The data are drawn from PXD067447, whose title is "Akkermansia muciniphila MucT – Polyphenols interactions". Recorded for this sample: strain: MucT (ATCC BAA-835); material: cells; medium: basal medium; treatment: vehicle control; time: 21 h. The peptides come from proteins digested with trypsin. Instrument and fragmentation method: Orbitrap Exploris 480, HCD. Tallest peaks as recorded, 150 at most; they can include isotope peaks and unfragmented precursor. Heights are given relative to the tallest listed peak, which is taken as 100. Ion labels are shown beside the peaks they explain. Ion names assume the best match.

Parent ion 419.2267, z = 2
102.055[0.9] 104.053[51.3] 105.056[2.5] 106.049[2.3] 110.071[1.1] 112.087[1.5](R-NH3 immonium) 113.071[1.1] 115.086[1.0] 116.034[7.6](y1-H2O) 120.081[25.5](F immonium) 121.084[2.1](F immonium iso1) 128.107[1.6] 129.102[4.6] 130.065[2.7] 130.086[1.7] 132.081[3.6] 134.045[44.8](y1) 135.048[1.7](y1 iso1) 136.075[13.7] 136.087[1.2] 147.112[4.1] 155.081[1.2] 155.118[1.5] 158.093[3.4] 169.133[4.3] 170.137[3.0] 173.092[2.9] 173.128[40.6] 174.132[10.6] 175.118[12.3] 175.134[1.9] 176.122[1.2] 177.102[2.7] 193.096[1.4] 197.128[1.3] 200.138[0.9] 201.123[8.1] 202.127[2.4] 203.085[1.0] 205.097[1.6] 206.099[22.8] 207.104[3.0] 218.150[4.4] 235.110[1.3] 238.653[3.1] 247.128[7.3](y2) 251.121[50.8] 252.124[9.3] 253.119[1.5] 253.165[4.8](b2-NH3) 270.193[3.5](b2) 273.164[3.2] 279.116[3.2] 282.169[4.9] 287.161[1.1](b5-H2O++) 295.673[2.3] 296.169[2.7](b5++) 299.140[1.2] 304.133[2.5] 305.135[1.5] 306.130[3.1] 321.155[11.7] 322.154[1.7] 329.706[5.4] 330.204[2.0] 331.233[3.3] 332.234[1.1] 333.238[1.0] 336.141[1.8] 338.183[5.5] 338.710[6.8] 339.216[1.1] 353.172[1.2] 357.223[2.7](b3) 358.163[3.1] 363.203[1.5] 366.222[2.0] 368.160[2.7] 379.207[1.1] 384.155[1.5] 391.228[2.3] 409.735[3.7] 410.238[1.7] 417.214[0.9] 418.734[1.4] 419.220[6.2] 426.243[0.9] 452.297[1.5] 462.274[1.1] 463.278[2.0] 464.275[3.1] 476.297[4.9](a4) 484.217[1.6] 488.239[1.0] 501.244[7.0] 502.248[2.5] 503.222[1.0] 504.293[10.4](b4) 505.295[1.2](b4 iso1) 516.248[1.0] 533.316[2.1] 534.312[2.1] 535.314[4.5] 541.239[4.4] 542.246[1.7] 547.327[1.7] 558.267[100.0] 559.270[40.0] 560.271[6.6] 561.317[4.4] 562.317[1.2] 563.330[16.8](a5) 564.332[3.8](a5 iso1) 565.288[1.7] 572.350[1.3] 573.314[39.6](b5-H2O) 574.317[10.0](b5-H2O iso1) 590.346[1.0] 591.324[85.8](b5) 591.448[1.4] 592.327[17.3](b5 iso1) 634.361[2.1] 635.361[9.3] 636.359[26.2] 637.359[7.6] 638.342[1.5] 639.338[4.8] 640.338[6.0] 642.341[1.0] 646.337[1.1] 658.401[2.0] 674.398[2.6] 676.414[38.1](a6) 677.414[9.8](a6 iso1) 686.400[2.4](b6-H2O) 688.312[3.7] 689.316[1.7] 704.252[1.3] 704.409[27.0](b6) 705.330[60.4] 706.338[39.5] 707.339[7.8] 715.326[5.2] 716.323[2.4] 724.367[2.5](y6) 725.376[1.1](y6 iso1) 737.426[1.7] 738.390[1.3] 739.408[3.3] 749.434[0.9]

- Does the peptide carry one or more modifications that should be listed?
  No, none to report.

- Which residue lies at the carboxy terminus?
  D, aspartate.

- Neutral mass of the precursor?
  Mass (neutral) 836.439 Da, computed as (m/z − 1.00728) × 2.

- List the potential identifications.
  1. IRSFSLD 98%

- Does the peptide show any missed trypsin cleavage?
  Count: 1. Location: after R2.

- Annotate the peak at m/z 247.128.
  At m/z 247.128 the ion is y2, which denotes the last 2 residues (LD), charge 1+.

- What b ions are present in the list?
  b2, b3, b4, b5 and b6.